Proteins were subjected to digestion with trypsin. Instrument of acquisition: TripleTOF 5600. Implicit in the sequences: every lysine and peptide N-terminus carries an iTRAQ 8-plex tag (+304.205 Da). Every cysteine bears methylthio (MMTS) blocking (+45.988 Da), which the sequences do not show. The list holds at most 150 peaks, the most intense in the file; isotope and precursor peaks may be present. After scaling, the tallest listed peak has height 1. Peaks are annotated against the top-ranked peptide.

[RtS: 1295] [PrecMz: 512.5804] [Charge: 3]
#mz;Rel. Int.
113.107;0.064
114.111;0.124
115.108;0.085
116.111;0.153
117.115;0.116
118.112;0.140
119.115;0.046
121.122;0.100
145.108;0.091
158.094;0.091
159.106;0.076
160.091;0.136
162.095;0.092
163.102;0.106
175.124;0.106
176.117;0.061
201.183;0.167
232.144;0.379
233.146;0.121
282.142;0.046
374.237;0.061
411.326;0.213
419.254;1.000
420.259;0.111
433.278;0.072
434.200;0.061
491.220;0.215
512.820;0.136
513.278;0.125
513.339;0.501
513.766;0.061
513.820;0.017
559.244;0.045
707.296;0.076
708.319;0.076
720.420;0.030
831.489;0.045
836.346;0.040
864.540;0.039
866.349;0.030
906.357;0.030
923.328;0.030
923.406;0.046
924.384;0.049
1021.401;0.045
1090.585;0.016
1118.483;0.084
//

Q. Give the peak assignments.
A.
232.144,y2 +GR
434.200,y4 +SD
491.220,y5 +G
707.296,y7 +SE
836.346,y8 +E
559.244,y11++ +PPS
419.254,b1 +N
158.094,y1-NH3
906.357,y9-NH3
113.107,tag reporter
114.111,tag reporter
115.108,tag reporter
116.111,tag reporter
117.115,tag reporter
118.112,tag reporter
119.115,tag reporter
121.122,tag reporter
233.146,y2 isotope
420.259,b1 isotope

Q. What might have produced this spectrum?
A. NPPSESEGSDGR
Probability: 99%
Alternatives: none in contention

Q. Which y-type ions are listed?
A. y2, y4, y5, y7, y8 and y11.

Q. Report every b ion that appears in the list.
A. b1.